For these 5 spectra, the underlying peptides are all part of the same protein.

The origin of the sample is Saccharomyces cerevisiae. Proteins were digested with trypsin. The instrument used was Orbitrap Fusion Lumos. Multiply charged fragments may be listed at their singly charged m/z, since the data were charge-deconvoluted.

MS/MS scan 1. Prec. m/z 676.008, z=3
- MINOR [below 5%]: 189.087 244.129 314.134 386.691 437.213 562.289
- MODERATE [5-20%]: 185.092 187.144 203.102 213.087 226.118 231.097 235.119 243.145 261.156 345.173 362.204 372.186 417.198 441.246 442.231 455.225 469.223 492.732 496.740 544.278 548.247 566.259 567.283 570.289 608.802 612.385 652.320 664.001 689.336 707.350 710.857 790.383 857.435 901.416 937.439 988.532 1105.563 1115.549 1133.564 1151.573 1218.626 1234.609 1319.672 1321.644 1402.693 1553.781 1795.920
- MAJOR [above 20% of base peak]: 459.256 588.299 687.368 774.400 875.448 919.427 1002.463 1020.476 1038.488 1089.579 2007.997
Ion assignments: y8 at 875.448 | y4 at 459.256 | b9-H2O at 1020.476 | y7 at 774.400 | b9 at 1038.488 | b8-H2O at 919.427 | y5 at 588.299 | y6 at 687.368 | y10 at 1089.579 | b5 at 570.289 | y2 at 261.156 | b12-H2O at 1321.644 | y9 at 988.532 | b8^2+ at 469.223 | b10-H2O at 1133.564 | y4-H2O at 441.246 | y12 at 1319.672 | y4-NH3 at 442.231 | int PH at 235.119 | b11-H2O at 1234.609 | b7-H2O at 790.383 | b2 at 231.097 | b10 at 1151.573 | b6-H2O at 689.336 | b2-H2O at 213.087 | y3-NH3 at 345.173 | y11 at 1218.626 | y16 at 1795.920 | y2-H2O at 243.145 | b8 at 937.439 | b10-H2O^2+ at 567.283 | y8-H2O at 857.435 | y3 at 362.204 | b6 at 707.350 | a2 at 203.102 | b13-H2O^2+ at 710.857 | y14 at 1553.781 | int PHTET at 566.259 | int TSVE at 417.198 | b4-H2O at 455.225 | y2-NH3 at 244.129 | int TS at 189.087
Peptide call: ETNKPHTETITSVEPTNK, almost certain

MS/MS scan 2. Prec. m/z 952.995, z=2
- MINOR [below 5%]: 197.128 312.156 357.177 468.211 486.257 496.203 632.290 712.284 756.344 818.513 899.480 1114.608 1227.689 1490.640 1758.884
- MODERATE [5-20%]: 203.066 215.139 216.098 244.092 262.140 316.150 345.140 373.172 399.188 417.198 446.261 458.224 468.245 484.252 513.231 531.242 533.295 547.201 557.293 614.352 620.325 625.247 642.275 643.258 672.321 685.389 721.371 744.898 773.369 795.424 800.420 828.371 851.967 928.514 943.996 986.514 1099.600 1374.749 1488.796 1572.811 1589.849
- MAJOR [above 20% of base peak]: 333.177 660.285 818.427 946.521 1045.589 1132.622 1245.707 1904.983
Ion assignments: y11 at 1132.622 | y8 at 818.427 | precursor at 1904.983 | y9 at 946.521 | y12 at 1245.707 | b6 at 660.285 | y3 at 333.177 | y10 at 1045.589 | y14 at 1488.796 | int TNE at 345.140 | b3 at 316.150 | y13 at 1374.749 | y2 at 262.140 | y8-H2O at 800.420 | b4 at 417.198 | b6-NH3 at 643.258 | y15^2+ at 795.424 | b4-H2O at 399.188 | y12-H2O^2+ at 614.352 | y15 at 1589.849 | int TN at 216.098 | b6-H2O at 642.275 | y6 at 620.325 | y16^2+ at 851.967 | b5-H2O at 513.231 | b5 at 531.242 | int NE at 244.092 | y5 at 533.295 | int PTSSIA at 557.293 | b2 at 203.066 | int ITNE at 458.224 | y9-H2O at 928.514 | int IT at 215.139 | b15 at 1572.811 | y14^2+ at 744.898 | y4 at 446.261 | b7 at 773.369 | int PTSS at 373.172 | y7 at 721.371 | precursor-H2O^2+ at 943.996 | int PTSSI at 486.257 | a6 at 632.290 | y11-H2O at 1114.608 | y12-H2O at 1227.689 | int IT-H2O at 197.128 | b17 at 1758.884 | int NEI at 357.177 | b7-NH3 at 756.344
Peptide call: SDITNEISVKPTSSIADK, almost certain

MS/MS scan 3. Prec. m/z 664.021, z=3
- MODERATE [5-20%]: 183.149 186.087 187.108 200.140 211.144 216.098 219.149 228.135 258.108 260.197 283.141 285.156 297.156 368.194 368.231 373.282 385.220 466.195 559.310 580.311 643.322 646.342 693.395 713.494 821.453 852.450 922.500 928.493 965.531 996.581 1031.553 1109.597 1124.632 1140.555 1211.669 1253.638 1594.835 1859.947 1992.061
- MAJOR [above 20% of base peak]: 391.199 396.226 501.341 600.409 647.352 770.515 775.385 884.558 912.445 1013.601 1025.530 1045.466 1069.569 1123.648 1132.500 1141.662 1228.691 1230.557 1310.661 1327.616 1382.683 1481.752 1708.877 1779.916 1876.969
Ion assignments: y17 at 1876.969 | y13 at 1481.752 | y8 at 912.445 | y16 at 1779.916 | y9 at 1025.530 | y15 at 1708.877 | y12 at 1382.683 | y7 at 775.385 | b4 at 396.226 | int PAN at 283.141 | y14 at 1594.835 | y11 at 1253.638 | a2 at 183.149 | y17-NH3 at 1859.947 | y10 at 1140.555 | y6 at 646.342 | b2 at 211.144 | b9 at 965.531 | y5 at 559.310 | a4 at 368.231
Peptide call: LPANIVELDLHESPESVK, almost certain

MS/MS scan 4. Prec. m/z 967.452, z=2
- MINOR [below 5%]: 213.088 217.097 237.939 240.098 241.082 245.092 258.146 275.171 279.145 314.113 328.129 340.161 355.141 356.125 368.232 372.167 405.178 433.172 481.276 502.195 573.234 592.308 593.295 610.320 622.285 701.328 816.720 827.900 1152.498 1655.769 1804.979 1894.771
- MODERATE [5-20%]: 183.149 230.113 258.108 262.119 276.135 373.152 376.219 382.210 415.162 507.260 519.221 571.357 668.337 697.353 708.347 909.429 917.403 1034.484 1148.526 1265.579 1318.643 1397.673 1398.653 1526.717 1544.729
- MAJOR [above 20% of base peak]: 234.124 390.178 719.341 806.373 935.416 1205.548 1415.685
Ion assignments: y13 at 1415.685 | y7 at 806.373 | y6 at 719.341 | y11 at 1205.548 | b3 at 390.178 | a2 at 234.124 | y8 at 935.416 | int QE at 258.108 | y9 at 1034.484 | y14 at 1544.729 | y10 at 1148.526 | y13^2+ at 708.347 | b2 at 262.119 | b4 at 519.221 | y4 at 507.260 | y3 at 376.219 | y14-H2O at 1526.717 | y13-H2O at 1397.673 | y8-H2O at 917.403 | b3-NH3 at 373.152 | y12 at 1318.643 | y13-NH3 at 1398.653 | int FQ at 276.135 | int TQ at 230.113 | int PLGN at 382.210 | y15-H2O^2+ at 827.900 | y15-NH3 at 1655.769 | y2-NH3 at 258.146 | b3-H2O at 372.167 | int FQE at 405.178 | y6-H2O at 701.328 | int PLGNV at 481.276 | int PD at 213.088 | b2-NH3 at 245.092 | int PDMTQ at 573.234 | b4-NH3 at 502.195 | int PLGNVE at 610.320 | y2 at 275.171 | int QE-H2O at 240.098 | y5 at 622.285
Peptide call: NFQEPLGNVESPDMTQK, almost certain

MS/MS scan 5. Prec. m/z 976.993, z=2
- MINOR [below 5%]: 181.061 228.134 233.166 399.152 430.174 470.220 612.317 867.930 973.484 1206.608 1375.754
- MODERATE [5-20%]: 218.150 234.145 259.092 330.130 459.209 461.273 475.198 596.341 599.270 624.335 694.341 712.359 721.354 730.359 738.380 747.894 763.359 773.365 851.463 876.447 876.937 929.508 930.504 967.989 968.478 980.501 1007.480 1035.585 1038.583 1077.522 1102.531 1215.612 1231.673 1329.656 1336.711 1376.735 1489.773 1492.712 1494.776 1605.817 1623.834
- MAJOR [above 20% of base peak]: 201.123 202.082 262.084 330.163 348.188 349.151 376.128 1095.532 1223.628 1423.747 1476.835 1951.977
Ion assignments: int NS at 202.082 | y10 at 1223.628 | y9 at 1095.532 | y3 at 348.188 | y12 at 1423.747 | b2 at 201.123 | b3 at 330.163 | y2 at 234.145 | y6 at 738.380 | y15^2+ at 876.937 | b12 at 1329.656 | y13 at 1494.776 | y5 at 624.335 | y4 at 461.273 | b10 at 1102.531 | y11 at 1336.711 | int EEA at 330.130 | b4 at 459.209 | y7 at 851.463 | precursor-NH3^2+ at 968.478 | y8 at 980.501 | y14 at 1623.834 | int EE at 259.092 | b6-H2O at 599.270 | y6-NH3 at 721.354 | precursor-H2O^2+ at 967.989 | b11 at 1215.612 | b7 at 730.359 | b13 at 1492.712 | y9-H2O at 1077.522 | y13^2+ at 747.894 | int IN at 228.134 | y15-H2O^2+ at 867.930 | y10^2+ at 612.317 | b9 at 973.484 | y10-NH3 at 1206.608
Peptide call: TVEEASLKDEINYLNSK, almost certain

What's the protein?
Protein SPA2 (SPA2, P23201).

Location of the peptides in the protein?
SDITNEISVKPTSSIADK (702-719), LPANIVELDLHESPESVK (805-822), NFQEPLGNVESPDMTQK (873-889), ETNKPHTETITSVEPTNK (1100-1117), TVEEASLKDEINYLNSK (1448-1464).

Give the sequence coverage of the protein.
Coverage: 88 of 1466 residues, 6%.